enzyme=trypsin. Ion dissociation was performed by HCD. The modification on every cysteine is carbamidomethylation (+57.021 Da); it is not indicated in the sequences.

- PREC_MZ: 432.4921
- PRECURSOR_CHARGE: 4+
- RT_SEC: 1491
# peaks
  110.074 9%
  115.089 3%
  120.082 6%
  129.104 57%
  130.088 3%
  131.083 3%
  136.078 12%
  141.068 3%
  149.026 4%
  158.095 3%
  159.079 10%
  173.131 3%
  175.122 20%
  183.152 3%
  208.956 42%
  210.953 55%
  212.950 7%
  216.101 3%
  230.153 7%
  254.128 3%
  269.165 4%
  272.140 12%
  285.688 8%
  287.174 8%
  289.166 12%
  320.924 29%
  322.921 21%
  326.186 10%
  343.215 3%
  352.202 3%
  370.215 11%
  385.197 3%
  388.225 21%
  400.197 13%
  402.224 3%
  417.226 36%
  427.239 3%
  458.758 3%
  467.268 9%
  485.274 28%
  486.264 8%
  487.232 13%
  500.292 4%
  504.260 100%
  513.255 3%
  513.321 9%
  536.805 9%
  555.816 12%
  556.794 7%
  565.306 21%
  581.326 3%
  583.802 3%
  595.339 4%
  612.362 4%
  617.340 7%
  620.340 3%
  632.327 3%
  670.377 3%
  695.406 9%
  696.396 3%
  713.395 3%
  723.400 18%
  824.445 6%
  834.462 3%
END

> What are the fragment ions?
  175.122 y1 +R
  289.166 y2 +N
  417.226 y3 +Q
  504.260 y4 +S
  617.340 y5 +L
  565.306 y9++
  670.377 y11++ +PI
  159.079 b2 +GT
  287.174 b3 +K
  388.225 b4 +T
  485.274 b5 +P
  555.816 b10++
  612.362 b11++ +L
  158.095 y1-NH3
  272.140 y2-NH3
  400.197 y3-NH3
  487.232 y4-NH3
  556.794 y9-NH3++
  141.068 b2-H2O
  269.165 b3-H2O
  370.215 b4-H2O
  467.268 b5-H2O
  131.083 a2
  216.101 internal SQ
  230.153 internal TK
  385.197 internal NRN
  595.339 internal PINRN
  723.400 internal PINRNQ

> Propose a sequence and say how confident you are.
GTKTPINRNQLSQNR
Estimated confidence: 99%

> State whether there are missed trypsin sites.
The chain stayed uncut after K3 and R8, which makes 2.

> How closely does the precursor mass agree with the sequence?
Theoretical m/z = 432.4881, thus error = +9.2 ppm.

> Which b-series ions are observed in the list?
b2, b3, b4, b5, b10 and b11.